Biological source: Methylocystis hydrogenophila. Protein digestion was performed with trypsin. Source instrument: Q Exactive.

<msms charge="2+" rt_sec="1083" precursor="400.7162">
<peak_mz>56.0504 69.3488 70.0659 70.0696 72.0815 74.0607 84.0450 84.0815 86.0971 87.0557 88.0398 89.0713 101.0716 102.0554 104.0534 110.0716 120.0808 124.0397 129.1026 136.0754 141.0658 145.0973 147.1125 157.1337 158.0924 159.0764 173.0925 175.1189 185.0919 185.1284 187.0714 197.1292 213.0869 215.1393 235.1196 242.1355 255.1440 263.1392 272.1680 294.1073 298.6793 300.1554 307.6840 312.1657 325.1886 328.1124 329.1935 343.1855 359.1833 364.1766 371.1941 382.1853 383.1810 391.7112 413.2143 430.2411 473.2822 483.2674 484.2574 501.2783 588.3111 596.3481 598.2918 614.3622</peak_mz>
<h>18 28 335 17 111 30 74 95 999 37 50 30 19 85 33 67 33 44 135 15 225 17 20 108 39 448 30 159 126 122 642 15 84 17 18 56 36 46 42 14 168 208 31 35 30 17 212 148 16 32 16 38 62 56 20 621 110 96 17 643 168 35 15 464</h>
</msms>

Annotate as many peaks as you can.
{"70.0659": "immonium P", "74.0607": "immonium T", "84.0450": "immonium E-H2O", "86.0971": "immonium L/I", "102.0554": "immonium E", "145.0973": "int AT-CO", "157.1337": "int LA-CO", "158.0924": "y1-NH3", "159.0764": "a2", "173.0925": "int AT", "175.1189": "y1", "185.1284": "int LA", "187.0714": "b2", "242.1355": "y5-H2O²⁺", "255.1440": "y2-NH3", "298.6793": "y6-H2O²⁺", "300.1554": "b3", "307.6840": "y6²⁺", "312.1657": "y3-NH3", "329.1935": "y3", "371.1941": "b4", "391.7112": "precursor-H2O²⁺", "413.2143": "y4-NH3", "430.2411": "y4", "483.2674": "y5-H2O", "501.2783": "y5", "596.3481": "y6-H2O", "614.3622": "y6"}

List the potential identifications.
GELATGPR
Probability: 99%